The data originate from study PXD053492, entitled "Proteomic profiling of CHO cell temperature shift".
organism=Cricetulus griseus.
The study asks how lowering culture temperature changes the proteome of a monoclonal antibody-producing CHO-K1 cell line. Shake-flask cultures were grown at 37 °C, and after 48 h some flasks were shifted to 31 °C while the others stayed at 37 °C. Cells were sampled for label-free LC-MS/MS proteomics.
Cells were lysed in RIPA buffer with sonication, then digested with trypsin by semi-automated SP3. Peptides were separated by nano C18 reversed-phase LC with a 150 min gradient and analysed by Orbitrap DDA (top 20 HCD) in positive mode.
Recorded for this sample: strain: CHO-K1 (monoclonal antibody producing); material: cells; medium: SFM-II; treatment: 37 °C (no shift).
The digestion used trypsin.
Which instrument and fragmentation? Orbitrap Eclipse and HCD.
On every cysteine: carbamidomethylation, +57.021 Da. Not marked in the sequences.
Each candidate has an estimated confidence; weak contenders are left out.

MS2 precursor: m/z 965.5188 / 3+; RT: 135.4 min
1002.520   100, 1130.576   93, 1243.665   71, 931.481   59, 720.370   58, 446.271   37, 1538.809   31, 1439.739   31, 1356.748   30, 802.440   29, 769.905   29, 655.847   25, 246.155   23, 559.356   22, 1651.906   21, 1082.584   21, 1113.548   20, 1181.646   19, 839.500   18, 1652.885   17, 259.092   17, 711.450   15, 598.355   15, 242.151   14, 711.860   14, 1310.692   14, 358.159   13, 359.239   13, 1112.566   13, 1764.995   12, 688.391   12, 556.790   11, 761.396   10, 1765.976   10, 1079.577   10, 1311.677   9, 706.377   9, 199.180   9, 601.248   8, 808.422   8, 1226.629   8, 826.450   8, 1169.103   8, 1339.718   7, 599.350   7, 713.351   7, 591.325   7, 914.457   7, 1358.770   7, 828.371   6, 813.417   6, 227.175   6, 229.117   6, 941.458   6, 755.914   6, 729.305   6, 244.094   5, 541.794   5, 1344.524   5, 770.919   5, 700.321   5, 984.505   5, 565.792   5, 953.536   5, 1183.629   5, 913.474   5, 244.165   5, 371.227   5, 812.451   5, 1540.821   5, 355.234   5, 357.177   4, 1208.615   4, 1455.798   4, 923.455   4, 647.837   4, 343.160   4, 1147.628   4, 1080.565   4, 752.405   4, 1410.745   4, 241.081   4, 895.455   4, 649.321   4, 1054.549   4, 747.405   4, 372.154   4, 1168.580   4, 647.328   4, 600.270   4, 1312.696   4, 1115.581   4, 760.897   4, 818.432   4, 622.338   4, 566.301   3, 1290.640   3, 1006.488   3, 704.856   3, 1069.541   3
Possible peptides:
1. KLENLLQGGEVEEVIIQAENELSLAR - secure
Modifications: none | Formula: C125H212N34O44 | Monoisotopic mass: 2893.5397 Da | Mass error: -1.8 ppm | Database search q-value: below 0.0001 | Neutral mass: 2893.535 Da
Assignments: y2 = 246.155, y3 = 359.239, y4 = 446.271, y5 = 559.356, y6 = 688.391, y7 = 802.440, y8 = 931.481, y9 = 1002.520, y10 = 1130.576, y10++ = 565.792, y11 = 1243.665, y11++ = 622.338, y12 = 1356.748, y13 = 1455.798, b3 = 371.227, b5 = 598.355, b6 = 711.450, b7 = 839.500, b9 = 953.536, b10 = 1082.584, b10++ = 541.794, b11 = 1181.646, b11++ = 591.325, b12 = 1310.692, b12++ = 655.847, b13 = 1439.739, b13++ = 720.370, b14 = 1538.809, b14++ = 769.905, b15 = 1651.906, b15++ = 826.450, b16 = 1764.995, b21++ = 1168.580, y8-H2O = 913.474, y8-NH3 = 914.457, y9-H2O = 984.505, y10-H2O = 1112.566, y10-NH3 = 1113.548, y10-H2O++ = 556.790, y11-NH3 = 1226.629, y12-NH3 = 1339.718, b12-NH3++ = 647.328, b13-NH3++ = 711.860, b14-H2O++ = 760.897, b14-NH3++ = 761.396, int LL-CO = 199.180, int LL = 227.175, int EV = 229.117, int EE-H2O = 241.081, int LQ = 242.151, int EN = 244.094, int EE = 259.092, int GGEV = 343.160, int LLQ = 355.234, int LEN = 357.177, int EVE = 358.159